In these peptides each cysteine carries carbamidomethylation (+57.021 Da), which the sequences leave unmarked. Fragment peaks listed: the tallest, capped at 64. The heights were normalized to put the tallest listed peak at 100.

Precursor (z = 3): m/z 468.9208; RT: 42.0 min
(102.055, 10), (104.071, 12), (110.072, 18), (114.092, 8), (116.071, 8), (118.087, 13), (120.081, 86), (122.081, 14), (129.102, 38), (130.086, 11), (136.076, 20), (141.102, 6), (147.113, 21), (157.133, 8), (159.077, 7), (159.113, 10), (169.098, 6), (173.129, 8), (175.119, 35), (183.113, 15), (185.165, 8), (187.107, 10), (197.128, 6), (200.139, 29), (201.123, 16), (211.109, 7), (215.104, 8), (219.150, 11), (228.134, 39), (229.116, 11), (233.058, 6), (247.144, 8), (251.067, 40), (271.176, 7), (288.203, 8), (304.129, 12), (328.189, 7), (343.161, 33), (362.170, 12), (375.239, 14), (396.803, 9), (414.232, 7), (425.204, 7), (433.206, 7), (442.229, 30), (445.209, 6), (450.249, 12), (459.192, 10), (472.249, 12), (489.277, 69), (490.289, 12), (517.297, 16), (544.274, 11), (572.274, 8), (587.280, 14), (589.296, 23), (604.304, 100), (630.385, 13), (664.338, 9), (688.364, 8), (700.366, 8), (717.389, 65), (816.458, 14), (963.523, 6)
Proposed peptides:
#1 NLDVFVLDNSLR, secure, 99%
Mods: none
Chemical formula: C62H101N17O20
Calculated mass: 1403.7409 Da
Mass error: -0.2 ppm
Share of listed intensity explained: 65%
Cleavages seen: 10 of 11
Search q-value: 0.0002
Observed mass: 1403.741 Da
Stretches of unproven order: N1-L2
Explained peaks: imm F 120.081, SL-CO internal 173.129, y1 175.119, SL-H2O internal 183.113, DV-CO internal 187.107, a2 200.139, SL internal 201.123, b2-NH3 211.109, DV internal 215.104, VF-CO internal 219.150, b2 228.134, LD internal 229.116, VF internal 247.144, y2-NH3 271.176, y2 288.203, LDV internal 328.189, b3 343.161, DVF internal 362.170, y3 375.239, a4 414.232, b4-NH3 425.204, b4 442.229, y4-NH3 472.249, y4 489.277, b5-NH3 572.274, y5-NH3 587.280, b5 589.296, y5 604.304, b6 688.364, y6-NH3 700.366, y6 717.389, y7 816.458, y8 963.523

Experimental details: The material is from Pocillopora acuta. Sample conditions: material: whole larvae (pool of 10); time: planula larva. The proteins underwent trypsin digestion. Note that the data were acquired on Q Exactive HF with HCD fragmentation.